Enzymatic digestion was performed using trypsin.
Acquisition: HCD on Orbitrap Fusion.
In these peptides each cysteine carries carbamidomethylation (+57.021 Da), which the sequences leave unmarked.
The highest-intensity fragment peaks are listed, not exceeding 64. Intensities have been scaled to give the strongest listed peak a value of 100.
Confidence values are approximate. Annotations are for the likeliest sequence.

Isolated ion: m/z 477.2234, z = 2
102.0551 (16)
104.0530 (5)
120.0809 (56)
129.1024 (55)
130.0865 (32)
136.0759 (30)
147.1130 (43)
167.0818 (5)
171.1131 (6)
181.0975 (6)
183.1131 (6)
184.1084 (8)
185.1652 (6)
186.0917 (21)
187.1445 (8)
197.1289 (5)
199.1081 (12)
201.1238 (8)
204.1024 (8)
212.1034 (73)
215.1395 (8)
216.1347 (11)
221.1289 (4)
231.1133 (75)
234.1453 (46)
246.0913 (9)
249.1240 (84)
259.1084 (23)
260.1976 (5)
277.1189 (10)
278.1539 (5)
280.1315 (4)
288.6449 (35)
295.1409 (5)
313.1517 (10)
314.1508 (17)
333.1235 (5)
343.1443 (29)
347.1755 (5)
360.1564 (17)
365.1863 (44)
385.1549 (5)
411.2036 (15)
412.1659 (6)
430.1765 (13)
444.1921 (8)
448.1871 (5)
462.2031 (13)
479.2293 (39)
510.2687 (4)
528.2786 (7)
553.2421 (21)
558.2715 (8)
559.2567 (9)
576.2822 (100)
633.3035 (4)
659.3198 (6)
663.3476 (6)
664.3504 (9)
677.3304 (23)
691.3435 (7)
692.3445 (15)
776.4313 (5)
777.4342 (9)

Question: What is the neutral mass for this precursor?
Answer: 952.432 Da, i.e. (m/z − 1.00728) × 2.

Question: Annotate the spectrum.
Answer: 147.1130 y1, 234.1453 y2, 365.1863 y3, 479.2293 y4, 576.2822 y5, 288.6449 y5(2+), 677.3304 y6, 277.1189 b2, 129.1024 y1-18, 130.0865 y1-17, 216.1347 y2-18, 347.1755 y3-18, 462.2031 y4-17, 231.1133 y4-18(2+), 558.2715 y5-18, 559.2567 y5-17, 280.1315 y5-17(2+), 659.3198 y6-18, 259.1084 b2-18, 360.1564 b3-18, 102.0551 a1, 249.1240 a2, 171.1131 internal-TP-28, 181.0975 internal-TP-18, 184.1084 internal-PN-28, 199.1081 internal-TP, 212.1034 internal-PN, 246.0913 internal-NM, 295.1409 internal-TPN-18, 313.1517 internal-TPN, 333.1235 internal-NMS, 343.1443 internal-PNM, 430.1765 internal-PNMS, 444.1921 internal-TPNM, 104.0530 Imm-M, 120.0809 Imm-F

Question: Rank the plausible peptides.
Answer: EFTPNMSK 0.99

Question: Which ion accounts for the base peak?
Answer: The peak at m/z 576.2822 belongs to y5, i.e. the last 5 residues (PNMSK), charge 1+.

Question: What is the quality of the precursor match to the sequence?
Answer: By calculation the m/z is 477.2235, which means an error of -0.2 ppm.

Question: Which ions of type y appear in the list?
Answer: y1, y2, y3, y4, y5 and y6.